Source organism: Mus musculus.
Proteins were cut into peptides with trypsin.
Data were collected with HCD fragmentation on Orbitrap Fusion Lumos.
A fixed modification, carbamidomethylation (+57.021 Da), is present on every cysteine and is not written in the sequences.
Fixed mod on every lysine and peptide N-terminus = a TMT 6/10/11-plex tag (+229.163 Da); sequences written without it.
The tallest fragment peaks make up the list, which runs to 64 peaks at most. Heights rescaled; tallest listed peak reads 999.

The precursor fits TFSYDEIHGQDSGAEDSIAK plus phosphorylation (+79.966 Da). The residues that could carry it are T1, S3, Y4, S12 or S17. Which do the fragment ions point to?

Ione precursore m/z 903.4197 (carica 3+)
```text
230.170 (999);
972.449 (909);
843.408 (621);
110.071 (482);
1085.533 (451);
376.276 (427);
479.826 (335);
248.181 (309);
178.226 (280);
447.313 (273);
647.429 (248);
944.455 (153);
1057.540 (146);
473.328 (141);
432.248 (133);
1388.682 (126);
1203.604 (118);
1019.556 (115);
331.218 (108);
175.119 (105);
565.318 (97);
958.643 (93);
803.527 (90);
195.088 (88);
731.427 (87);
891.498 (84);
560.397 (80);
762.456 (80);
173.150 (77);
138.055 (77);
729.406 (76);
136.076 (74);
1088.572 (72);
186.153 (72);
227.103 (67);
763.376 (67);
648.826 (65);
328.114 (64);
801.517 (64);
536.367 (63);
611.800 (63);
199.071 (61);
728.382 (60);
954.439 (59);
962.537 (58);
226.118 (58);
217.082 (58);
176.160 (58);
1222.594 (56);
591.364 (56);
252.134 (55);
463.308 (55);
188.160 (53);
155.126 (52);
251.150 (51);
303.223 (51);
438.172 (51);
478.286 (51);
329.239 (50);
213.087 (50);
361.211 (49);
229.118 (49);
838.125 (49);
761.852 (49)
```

The modification is located at S12, i.e. TFSYDEIHGQDS[Phospho]GAEDSIAK. S12 fits y4 at 647.429, y6 at 891.498 and y8 at 1019.556; the alternative, S17, fails to. When tested against b5 at 843.408, b6 at 972.449 and b7 at 1085.533, the placement at S12 holds and the placement at Y4 does not. A fit to b5 at 843.408, b6 at 972.449 and b7 at 1085.533 is obtained with S12 and not with S3.

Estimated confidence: confident, 99%
Labelled peaks:
110.071 → immonium H
136.076 → immonium Y
195.088 → HG internal
230.170 → intact tag
251.150 → IH internal
303.223 → a1
331.218 → b1
376.276 → y1
438.172 → HGQD internal
447.313 → y2
478.286 → b2
560.397 → y3
565.318 → b3
611.800 → b8^2
647.429 → y4
728.382 → b4
761.852 → b11^2
762.456 → y5
763.376 → y13-H3PO4^2
843.408 → b5
891.498 → y6
944.455 → a6
954.439 → b6-H2O
962.537 → y7
972.449 → b6
1019.556 → y8
1057.540 → a7
1085.533 → b7
1088.572 → y9-H3PO4
1203.604 → y10-H3PO4
1222.594 → b8
1388.682 → y12-H3PO4